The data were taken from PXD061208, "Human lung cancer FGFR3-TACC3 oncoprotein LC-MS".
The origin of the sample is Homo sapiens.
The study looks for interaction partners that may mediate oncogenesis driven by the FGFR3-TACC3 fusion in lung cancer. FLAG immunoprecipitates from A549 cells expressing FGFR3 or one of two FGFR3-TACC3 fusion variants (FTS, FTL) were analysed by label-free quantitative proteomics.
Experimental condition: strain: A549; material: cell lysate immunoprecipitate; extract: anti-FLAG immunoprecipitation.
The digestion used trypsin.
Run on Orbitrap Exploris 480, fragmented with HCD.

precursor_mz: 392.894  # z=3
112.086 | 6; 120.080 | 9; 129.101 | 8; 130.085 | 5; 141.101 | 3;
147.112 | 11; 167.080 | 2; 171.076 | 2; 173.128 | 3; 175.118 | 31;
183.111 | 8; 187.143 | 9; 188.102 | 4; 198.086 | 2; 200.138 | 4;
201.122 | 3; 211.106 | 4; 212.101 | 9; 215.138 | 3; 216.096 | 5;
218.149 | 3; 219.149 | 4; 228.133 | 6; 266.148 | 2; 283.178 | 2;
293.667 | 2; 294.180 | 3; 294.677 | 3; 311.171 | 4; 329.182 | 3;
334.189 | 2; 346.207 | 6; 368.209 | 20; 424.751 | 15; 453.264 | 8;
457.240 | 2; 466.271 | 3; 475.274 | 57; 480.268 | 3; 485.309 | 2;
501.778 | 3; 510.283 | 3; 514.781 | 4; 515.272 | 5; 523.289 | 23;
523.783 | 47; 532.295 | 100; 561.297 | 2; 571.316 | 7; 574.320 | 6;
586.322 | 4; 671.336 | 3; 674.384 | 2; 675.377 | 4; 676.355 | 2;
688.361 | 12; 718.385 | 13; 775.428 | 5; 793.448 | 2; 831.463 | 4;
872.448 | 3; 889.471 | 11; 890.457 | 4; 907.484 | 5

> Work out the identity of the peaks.
147.112: y1, 218.149: y2, 346.207: y3, 674.384: y6, 475.274: y8++, 532.295: y9++, 228.133: b2, 831.463: b7, 480.268: b8++, 129.101: y1-H2O, 130.085: y1-NH3, 201.122: y2-NH3, 329.182: y3-NH3, 466.271: y8-H2O++, 523.289: y9-H2O++, 523.783: y9-NH3++, 211.106: b2-NH3, 200.138: a2, 457.240: int EKAQ, 120.080: imm F

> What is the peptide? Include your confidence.
* LNFKEKAQAK [99%]

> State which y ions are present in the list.
y1, y2, y3, y6, y8 and y9.

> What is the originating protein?
Microtubule-associated protein 4 (MAP4, P27816), residues 1061 to 1070.